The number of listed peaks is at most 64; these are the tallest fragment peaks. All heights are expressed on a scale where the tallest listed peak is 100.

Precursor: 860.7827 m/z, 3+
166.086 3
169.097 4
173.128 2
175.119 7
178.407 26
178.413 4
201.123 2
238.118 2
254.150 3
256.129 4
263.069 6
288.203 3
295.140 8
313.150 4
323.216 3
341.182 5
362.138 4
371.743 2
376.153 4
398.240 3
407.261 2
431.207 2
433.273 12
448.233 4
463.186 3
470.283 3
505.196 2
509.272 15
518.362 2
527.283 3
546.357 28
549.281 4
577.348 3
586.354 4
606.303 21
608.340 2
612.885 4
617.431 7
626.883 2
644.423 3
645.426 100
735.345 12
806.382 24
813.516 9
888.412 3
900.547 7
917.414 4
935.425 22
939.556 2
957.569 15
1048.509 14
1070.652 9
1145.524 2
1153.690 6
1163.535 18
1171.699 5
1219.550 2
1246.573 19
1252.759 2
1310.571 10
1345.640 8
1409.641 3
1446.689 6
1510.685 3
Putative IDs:
- (+304.21)-QLVPASGLTVM(+15.99)DLEAEGTC(+57.02)LR (near certain)
Modified residues: a TMTpro tag on the N-terminus, oxidation on M11 and carbamidomethylation on C19 | Elemental formula: C103[13C]7H187N27[15N]2O37S2 | Precursor error: +0.1 ppm | Cleavages seen: 19 of 20
Annotation:
169.10	PA internal
173.13	TV-CO internal
175.12	y1
201.12	TV internal
238.12	PAS-H2O internal
256.13	PAS internal
263.07	M(+15.99)D internal
288.20	y2
295.14	y5-NH3 2+
313.15	PASG internal
362.14	VM(+15.99)D internal
376.15	M(+15.99)DL internal
431.21	y3-NH3
433.27	b1
448.23	y3
463.19	TVM(+15.99)D internal
505.20	M(+15.99)DLE internal
518.36	a2
527.28	PASGLT internal
546.36	b2
549.28	y4
606.30	y5
617.43	a3
645.43	b3
735.35	y6
806.38	y7
813.52	b5
900.55	b6
917.41	y8-H2O
935.43	y8
939.56	b7-H2O
957.57	b7
1048.51	y9
1070.65	b8
1145.52	y10-H2O
1153.69	b9-H2O
1163.54	y10
1171.70	b9
1246.57	y11-CH4SO
1252.76	b10-H2O
1310.57	y11
1345.64	y12-CH4SO
1409.64	y12
1446.69	y13-CH4SO
1510.69	y13

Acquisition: Species of origin: Homo sapiens. Sample details: strain: HCT116; material: cell lysate; extract: soluble fraction after 48-58 °C heat gradient; multiplexed treatments: water control, O-acetyl-ADP-ribose, ADP-ribose, nicotinamide, NAD, AMP (1 mM each). Digestion enzyme: trypsin. These are HCD spectra acquired on Orbitrap Fusion Lumos.